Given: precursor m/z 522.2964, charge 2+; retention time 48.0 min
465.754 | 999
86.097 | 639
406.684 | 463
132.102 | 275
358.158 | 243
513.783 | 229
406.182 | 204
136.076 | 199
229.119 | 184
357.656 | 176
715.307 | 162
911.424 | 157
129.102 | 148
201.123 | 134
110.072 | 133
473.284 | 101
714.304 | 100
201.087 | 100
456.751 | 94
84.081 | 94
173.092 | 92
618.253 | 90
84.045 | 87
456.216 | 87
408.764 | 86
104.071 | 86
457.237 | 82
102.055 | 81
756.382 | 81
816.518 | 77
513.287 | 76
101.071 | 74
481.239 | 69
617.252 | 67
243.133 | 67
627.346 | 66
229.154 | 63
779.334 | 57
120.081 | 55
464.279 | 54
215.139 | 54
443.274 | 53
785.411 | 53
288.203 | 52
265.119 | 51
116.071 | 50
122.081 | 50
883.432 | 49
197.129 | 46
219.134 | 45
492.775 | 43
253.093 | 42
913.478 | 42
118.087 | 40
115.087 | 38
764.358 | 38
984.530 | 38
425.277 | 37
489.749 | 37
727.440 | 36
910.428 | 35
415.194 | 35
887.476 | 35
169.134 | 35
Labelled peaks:
86.097 → imm L/I
132.102 → y1
513.783 → p-NH3++
456.751 → b7++
84.045 → imm E-H2O
102.055 → imm E
756.382 → b6
513.287 → p-H2O++
627.346 → b5
288.203 → y2
415.194 → b3
887.476 → y7
Peptide call: REELVERL, 0.95
Modifications: none
Formula: C44H78N14O15
Theoretical neutral mass: 1042.5771 Da
Error: +1.1 ppm
From protein: Splicing factor 3B subunit 2 (SF3B2, Q13435)
Residues: 47-54
Organism: Homo sapiens
Neutral mass: 1042.578 Da
Stretches of unproven order: L4-V5

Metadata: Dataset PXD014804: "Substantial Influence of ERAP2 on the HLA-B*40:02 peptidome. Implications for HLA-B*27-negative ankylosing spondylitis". Sampled organism(s): Homo sapiens. Sample conditions: strain: HMy2.C1R transfected with HLA-B*40:02; material: B lymphoblastoid cells; extract: HLA class I-bound peptides (W6/32 immunoaffinity, acid elution). No protease was added before measurement. Instrument used: Q Exactive. Fragmentation used: HCD.